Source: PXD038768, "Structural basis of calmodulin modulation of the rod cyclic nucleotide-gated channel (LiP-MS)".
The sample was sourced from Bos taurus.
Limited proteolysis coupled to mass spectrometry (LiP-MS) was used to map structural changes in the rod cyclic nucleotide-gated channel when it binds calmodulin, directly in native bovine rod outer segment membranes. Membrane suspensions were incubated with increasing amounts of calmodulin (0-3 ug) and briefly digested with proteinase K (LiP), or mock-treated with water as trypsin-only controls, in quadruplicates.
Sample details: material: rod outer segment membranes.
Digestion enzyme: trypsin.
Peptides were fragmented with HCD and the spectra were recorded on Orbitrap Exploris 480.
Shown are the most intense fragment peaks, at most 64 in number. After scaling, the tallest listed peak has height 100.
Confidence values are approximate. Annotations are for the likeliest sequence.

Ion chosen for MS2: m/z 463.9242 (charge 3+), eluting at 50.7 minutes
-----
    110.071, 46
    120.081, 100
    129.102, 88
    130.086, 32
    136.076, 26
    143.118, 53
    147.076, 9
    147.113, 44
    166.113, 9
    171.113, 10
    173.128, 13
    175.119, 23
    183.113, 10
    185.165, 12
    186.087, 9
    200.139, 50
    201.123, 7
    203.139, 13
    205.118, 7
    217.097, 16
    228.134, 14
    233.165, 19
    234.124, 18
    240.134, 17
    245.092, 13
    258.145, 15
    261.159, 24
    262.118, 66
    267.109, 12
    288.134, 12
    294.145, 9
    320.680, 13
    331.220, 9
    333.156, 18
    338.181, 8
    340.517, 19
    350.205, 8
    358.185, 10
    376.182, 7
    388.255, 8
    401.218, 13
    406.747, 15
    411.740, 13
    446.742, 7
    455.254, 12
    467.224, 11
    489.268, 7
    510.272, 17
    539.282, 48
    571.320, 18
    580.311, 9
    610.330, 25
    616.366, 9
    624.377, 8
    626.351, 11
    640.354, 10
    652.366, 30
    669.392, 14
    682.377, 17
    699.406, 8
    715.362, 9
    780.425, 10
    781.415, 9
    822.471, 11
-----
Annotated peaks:
175.119	y1+ +R
331.220	y2+ +R
166.113	y2++
640.354	y5+ +PPD
320.680	y5++
510.272	y8++ +HEI
610.330	y10++ +SL
171.113	b2+ +GI
258.145	b3+ +S
240.134	b3-H2O+
143.118	a2+
110.071	immonium H
Potential peptides: {"GISLHEIPPDRR": 0.70, "none of these": 0.30}
Neutral mass: 1388.751 Da